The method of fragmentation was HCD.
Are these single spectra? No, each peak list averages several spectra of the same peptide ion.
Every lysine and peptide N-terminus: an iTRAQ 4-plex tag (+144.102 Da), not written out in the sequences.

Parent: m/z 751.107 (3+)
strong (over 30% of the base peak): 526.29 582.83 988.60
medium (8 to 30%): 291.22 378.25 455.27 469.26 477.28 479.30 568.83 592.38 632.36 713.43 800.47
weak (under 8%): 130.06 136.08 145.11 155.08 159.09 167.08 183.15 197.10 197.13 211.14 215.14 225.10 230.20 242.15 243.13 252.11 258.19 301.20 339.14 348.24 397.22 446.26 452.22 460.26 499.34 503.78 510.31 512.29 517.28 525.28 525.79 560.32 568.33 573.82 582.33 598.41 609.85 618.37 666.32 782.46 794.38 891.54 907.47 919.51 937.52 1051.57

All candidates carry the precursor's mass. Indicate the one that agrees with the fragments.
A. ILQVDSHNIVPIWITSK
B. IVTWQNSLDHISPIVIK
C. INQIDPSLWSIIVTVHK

Answer: A
The number of matched b and y ions is 17 for A, 2 for B and 2 for C.

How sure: 99%
Fragment ions:
intact tag	145.11
imm W	159.09
internal PI-CO	183.15
internal SH-CO	197.10
internal VP	197.13
internal PI	211.14
internal IT	215.14
internal SH	225.10
a1+	230.20
internal LQ	242.15
internal HN	252.11
b1+	258.19
y1+	291.22
internal SHN	339.14
y2+	378.25
internal PIW	397.22
internal SHNI	452.22
b7-H2O++	460.26
b7++	469.26
y3+	479.30
b3+	499.34
internal PIWI	510.31
b8-H2O++	517.28
b8++	526.29
b9-H2O++	573.82
b9++	582.83
y4+	592.38
b4+	598.41
b10++	632.36
b5+	713.43
b6-H2O+	782.46
b6+	800.47
y6+	891.54
b7-H2O+	919.51
b7+	937.52
y7+	988.60
b8+	1051.57